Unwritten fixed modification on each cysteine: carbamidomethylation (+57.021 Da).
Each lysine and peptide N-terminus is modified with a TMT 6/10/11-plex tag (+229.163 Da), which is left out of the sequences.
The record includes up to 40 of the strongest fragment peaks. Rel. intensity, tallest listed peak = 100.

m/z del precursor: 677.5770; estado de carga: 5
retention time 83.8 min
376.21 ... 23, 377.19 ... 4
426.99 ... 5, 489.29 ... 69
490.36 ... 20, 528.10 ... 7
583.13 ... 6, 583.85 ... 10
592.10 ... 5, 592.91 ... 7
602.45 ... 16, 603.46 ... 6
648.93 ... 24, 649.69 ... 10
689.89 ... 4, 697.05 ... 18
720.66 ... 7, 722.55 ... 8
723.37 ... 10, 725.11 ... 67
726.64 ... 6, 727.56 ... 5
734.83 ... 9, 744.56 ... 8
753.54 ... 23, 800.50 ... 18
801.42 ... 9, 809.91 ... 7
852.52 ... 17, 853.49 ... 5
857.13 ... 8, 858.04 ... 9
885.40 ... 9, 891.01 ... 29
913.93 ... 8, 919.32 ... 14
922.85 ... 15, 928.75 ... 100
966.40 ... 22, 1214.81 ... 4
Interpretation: IIGPLEDSELFNQDDFHLLENIILK (confidence 0.90)
Mods: only the fixed ones | Formula: C150[13C]8H249N33[15N]2O46 | Monoisotopic mass: 3382.8430 Da | Protein match: UDP-glucose:glycoprotein glucosyltransferase 1 (UGGT1, Q9NYU2) | Location: 899-923 | Neutral mass: 3382.849 Da | Stretches of unproven order: I1-L5, D7-L10, Q13-H17, L18-I22
Ion assignments:
376.21	y1
377.19	y1 isotope
489.29	y2
490.36	y2 isotope
592.91	y8++
602.45	y3
603.46	y3 isotope
648.93	b10++
697.05	y15+++
722.55	b11++
723.37	b5
734.83	y10++ or y16+++
852.52	b6
853.49	b6 isotope
913.93	y13++

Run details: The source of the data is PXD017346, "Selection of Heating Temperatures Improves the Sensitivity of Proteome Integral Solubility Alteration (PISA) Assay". Sample species: Homo sapiens. Recorded for this sample: material: cell line lysate. Digestion enzyme: trypsin. For these measurements the instrument was Orbitrap Fusion and fragmentation was done by CID. Fragments were measured at unit resolution, so match them within 0.5 m/z.